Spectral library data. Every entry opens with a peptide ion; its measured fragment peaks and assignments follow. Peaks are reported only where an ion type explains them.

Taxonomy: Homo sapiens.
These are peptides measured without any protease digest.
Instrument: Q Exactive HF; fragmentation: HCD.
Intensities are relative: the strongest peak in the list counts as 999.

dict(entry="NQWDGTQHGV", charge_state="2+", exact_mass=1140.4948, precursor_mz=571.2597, peaks=[(84.046,111,"imm(Q-NH3)"),(87.057,681,"a1+"),(88.041,316,"imm(D)"),(101.072,136,"imm(Q)"),(110.073,821,"imm(H)"),(159.093,346,"imm(W)"),(175.109,63,"y2+"),(215.116,95,"a2+"),(225.100,86,"b2-H2O+"),(226.084,826,"b2-NH3+"),(243.111,999,"b2+"),(312.169,802,"y3+"),(412.164,55,"b3-NH3+"),(422.217,108,"y4-H2O+"),(423.202,116,"y4-NH3+"),(424.198,57,"GTQH internal"),(429.192,103,"b3+"),(440.229,83,"y4+"),(441.696,102,"y8-NH3++"),(505.231,104,"y9-H2O++"),(541.277,60,"y5+"),(580.290,70,"y6-H2O+"),(598.298,567,"y6+"),(695.317,110,"y7-H2O+"),(713.327,577,"y7+"),(881.397,70,"y8-H2O+"),(882.389,120,"y8-NH3+"),(899.407,475,"y8+")])
Match probability: 99%

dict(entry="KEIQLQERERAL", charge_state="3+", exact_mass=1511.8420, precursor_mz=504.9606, peaks=[(132.103,157,"y1+"),(240.137,81,"b2-H2O+"),(241.120,87,"b2-NH3+"),(258.147,36,"b2+"),(322.698,34,"y5++"),(353.185,24,"EIQ-H2O internal"),(371.195,23,"EIQ internal"),(451.251,32,"y7++"),(507.792,70,"y8++"),(527.298,21,"LQER internal"),(562.815,21,"y9-H2O++"),(563.311,48,"y9-NH3++"),(571.823,347,"y9++"),(628.365,722,"y10++"),(683.882,86,"y11-H2O++"),(692.886,999,"y11++"),(756.405,24,"y6-NH3+"),(884.464,32,"y7-NH3+"),(997.549,34,"y8-NH3+")])
Match probability: 99%

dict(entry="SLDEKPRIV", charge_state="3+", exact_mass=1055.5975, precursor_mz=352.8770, peaks=[(84.046,23,"imm(E-H2O)"),(84.082,134,"imm(K-NH3)"),(86.098,707,"imm(L/I)"),(88.041,21,"imm(D)"),(102.056,39,"imm(E)"),(118.087,33,"y1+"),(173.130,999,"a2+"),(183.114,17,"b2-H2O+"),(201.125,141,"b2+"),(217.084,130,"DE-CO internal"),(229.120,52,"LD internal"),(242.668,28,"y4++"),(245.079,49,"DE internal"),(254.163,39,"PR internal"),(298.202,42,"y5-NH3++"),(306.716,98,"y5++"),(316.153,22,"b3+"),(362.232,169,"y6-H2O++"),(367.248,11,"PRI internal"),(371.238,84,"y6++"),(387.275,30,"y3+"),(419.744,15,"y7-H2O++"),(420.238,35,"y7-NH3++"),(428.752,227,"y7++"),(467.301,22,"y4-NH3+"),(484.328,728,"y4+"),(485.293,60,"y8++"),(612.424,120,"y5+"),(741.467,29,"y6+"),(856.493,21,"y7+")])
Match probability: 99%

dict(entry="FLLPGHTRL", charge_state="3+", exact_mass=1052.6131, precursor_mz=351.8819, peaks=[(74.061,25,"imm(T)"),(86.098,462,"imm(L/I)"),(110.073,59,"imm(H)"),(120.082,999,"imm(F)"),(127.088,19,"PG-CO internal"),(132.103,11,"y1+"),(155.083,27,"PG internal"),(183.151,29,"LP-CO internal"),(199.182,130,"LL-CO internal"),(211.146,16,"LP internal"),(227.177,30,"LL internal"),(233.167,202,"a2+"),(254.655,28,"y4-H2O++"),(261.162,39,"b2+"),(263.661,129,"y4++"),(288.205,12,"y2+"),(292.172,59,"y5++"),(331.693,59,"y6-H2O++"),(340.698,634,"y6++"),(388.235,12,"y7-H2O++"),(389.254,41,"y3+"),(397.241,54,"y7++"),(526.315,47,"y4+"),(583.336,152,"y5+"),(663.363,13,"y6-NH3+"),(680.389,210,"y6+")])
Match probability: 99%